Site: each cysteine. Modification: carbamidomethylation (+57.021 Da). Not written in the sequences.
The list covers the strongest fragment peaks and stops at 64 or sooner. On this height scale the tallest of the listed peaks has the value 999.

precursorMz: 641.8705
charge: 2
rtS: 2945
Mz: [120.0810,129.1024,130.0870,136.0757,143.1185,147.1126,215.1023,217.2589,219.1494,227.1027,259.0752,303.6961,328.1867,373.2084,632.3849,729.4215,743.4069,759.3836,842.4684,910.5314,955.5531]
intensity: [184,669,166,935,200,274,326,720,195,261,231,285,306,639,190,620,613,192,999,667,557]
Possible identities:
1. VDLLVVRDPEK	99%
Formula: C57H99N15O18; Intensity explained: 59%; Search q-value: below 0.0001; Protein match: Universal stress protein (IGS65_009305, A0AAX1K329); Neutral mass: 1281.726 Da
Peak assignments: y1-H2O 129.10, y1-NH3 130.09, y1 147.11, b2 215.10, internal PE 227.10, b3 328.19, y3 373.21, y6 743.41, y7 842.47, b8 910.53, y8 955.55

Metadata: The sample was obtained from Streptococcus mutans serotype C. Sample conditions: material: cytoplasmic membrane; medium: Terleckyj defined medium; genotype: sfp deletion. Peptides were generated by digestion with trypsin. MS instrument: Q Exactive HF.